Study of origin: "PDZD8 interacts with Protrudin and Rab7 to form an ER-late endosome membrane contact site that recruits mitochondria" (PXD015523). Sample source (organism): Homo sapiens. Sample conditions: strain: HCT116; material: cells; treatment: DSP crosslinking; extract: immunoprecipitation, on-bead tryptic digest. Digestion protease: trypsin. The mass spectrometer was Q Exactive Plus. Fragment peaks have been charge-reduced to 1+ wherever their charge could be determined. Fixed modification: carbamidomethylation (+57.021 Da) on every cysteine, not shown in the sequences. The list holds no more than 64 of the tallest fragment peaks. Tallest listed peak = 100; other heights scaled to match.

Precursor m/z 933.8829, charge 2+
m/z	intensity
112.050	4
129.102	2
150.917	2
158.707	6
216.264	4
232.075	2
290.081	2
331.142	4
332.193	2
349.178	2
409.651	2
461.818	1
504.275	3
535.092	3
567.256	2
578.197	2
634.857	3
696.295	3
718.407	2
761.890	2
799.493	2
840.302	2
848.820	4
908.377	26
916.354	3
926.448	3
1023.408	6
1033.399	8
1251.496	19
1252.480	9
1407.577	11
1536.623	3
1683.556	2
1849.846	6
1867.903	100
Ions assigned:
y3	349.178
y5	567.256
y6	696.295
y8	908.377
y9	1023.408
y11	1251.496
y13	1407.577
y14	1536.623
y15^2	848.820
b3	331.142
Putative peptide: VACEGVNNDPDESMSSR
Confidence: firm
Lower-ranked matches: none found
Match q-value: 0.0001
Measured neutral mass: 1865.751 Da
Stretches of unproven order: V1-A2, G5-V6, P10-D11, S13-M14, S15-R17